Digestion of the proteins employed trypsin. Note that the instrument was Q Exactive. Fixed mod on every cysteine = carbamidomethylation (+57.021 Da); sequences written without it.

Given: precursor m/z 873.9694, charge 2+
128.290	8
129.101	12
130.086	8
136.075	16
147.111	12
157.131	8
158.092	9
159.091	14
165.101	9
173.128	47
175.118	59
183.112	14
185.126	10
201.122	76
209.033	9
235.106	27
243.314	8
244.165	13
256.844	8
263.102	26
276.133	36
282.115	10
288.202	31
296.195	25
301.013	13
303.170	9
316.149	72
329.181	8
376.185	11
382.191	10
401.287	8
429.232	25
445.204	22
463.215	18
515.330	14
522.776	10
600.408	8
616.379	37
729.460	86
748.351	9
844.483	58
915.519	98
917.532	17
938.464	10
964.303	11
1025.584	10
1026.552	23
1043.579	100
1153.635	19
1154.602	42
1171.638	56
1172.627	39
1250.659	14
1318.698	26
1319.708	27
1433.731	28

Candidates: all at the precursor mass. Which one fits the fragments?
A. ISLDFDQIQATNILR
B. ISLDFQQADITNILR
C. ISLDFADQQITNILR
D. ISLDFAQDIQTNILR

ISLDFQQADITNILR, candidate B.

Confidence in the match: confident
Annotated peaks:
| m/z | ion |
|---|---|
| 158.092 | y1-NH3 |
| 173.128 | a2 |
| 175.118 | y1 |
| 183.112 | b2-H2O |
| 201.122 | b2 |
| 235.106 | int. DF-CO |
| 263.102 | int. DF |
| 276.133 | int. FQ |
| 288.202 | y2 |
| 296.195 | b3-H2O |
| 316.149 | int. SLD |
| 329.181 | int. ITN |
| 376.185 | int. LDF |
| 401.287 | y3 |
| 429.232 | b4 |
| 463.215 | int. SLDF |
| 515.330 | y4 |
| 616.379 | y5 |
| 729.460 | y6 |
| 844.483 | y7 |
| 915.519 | y8 |
| 1026.552 | y9-NH3 |
| 1043.579 | y9 |
| 1153.635 | y10-H2O |
| 1154.602 | y10-NH3 |
| 1171.638 | y10 |
| 1318.698 | y11 |
| 1319.708 | y11 isotope |
| 1433.731 | y12 |